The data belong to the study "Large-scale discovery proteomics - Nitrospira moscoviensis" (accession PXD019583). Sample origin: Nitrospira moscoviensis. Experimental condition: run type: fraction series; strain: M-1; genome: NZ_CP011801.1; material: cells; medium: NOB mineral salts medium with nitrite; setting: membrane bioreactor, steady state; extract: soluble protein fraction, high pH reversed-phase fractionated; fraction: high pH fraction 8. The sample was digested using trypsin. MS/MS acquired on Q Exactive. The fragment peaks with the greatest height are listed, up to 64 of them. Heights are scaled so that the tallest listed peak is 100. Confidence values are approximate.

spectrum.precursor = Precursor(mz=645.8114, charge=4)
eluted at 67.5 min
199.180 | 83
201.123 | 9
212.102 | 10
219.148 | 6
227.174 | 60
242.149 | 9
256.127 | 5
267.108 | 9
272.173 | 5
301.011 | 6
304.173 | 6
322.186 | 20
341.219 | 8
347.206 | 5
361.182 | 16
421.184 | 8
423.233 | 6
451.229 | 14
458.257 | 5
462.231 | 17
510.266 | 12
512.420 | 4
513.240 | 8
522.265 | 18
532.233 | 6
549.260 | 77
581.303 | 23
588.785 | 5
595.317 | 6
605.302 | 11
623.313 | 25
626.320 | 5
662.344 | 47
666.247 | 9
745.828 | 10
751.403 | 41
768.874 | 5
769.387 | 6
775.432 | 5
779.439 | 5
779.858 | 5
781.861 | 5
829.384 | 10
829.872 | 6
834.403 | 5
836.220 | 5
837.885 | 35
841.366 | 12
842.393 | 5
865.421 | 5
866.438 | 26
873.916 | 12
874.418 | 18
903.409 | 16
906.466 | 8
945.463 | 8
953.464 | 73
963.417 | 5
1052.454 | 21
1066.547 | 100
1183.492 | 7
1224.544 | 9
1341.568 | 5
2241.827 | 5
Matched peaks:
y3 361.18
y4 462.23
y5 549.26
y6 662.34
y7 775.43
y8 906.47
y15 2+ 873.92
b3 322.19
b4 451.23
b5 522.27
b6 623.31
b8 834.40
b15 2+ 837.89
b16 2+ 903.41
y5-NH3 532.23
b3-H2O 304.17
b6-H2O 605.30
a4 423.23
a6 595.32
y15 2+ M+1 874.42
Proposed peptides:
#1 LAHEATPNPDDRELDMLLSTGER 99%
Formula: C107H174N32O40S
Error: -4.7 ppm
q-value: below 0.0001
Protein's organism: Nitrospira moscoviensis
Observed mass: 2579.216 Da
Order not fixed by the main ion series: L1-H3, P7-N8, P9-D15, G21-R23